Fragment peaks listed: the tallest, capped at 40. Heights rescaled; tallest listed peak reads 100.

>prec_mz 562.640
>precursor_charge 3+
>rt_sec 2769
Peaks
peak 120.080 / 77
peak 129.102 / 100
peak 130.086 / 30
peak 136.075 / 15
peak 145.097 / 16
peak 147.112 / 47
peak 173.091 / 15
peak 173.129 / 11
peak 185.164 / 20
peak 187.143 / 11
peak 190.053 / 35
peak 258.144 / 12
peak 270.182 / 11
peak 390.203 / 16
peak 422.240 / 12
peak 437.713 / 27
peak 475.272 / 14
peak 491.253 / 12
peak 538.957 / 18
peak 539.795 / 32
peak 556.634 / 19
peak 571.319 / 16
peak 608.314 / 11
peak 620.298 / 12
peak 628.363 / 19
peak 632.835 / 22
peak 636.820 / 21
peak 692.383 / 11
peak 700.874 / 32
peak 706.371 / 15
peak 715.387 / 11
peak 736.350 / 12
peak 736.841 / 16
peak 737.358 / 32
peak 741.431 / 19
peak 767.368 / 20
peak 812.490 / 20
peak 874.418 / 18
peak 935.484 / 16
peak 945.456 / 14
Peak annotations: y1 +K (147.112), y3 +FQ (422.240), y4 +W (608.314), y5 +E (737.358), y6 +H (874.418), y6++ (437.713), y7 +A (945.456), y10++ +DVI (636.820), y11++ +K (700.874), y13+++ +TI (538.957), b2 +AT (173.091), b6 (628.363), b8 +IA (812.490), b9++ +H (475.272), b10++ +E (539.795), b11++ +W (632.835), b12++ +F (706.371), y1-H2O (129.102), y1-NH3 (130.086), y2-NH3 (258.144), a2 (145.097), precursor-H2O+++ (556.634), imm F (120.080)
Best candidate: ATIKDVIAHEWFQK
Confidence: near certain
Theoretical neutral mass: 1684.8937 Da; Bonds covered: 12 of 13; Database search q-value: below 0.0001; From protein: 5'-AMP-activated protein kinase catalytic subunit alpha-2 (aak-2, Q95ZQ4); Location: 328-341; Taxon: Caenorhabditis elegans; Stretches of unproven order: D5-V6

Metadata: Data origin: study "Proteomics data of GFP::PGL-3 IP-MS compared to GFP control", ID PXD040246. The origin of the sample is Caenorhabditis elegans. Conditions of this sample: material: embryos; treatment: heat stress (26 °C); extract: GFP-Trap immunoprecipitation. Cleavage enzyme: trypsin. Instrument: Orbitrap Exploris 480; fragmentation: HCD.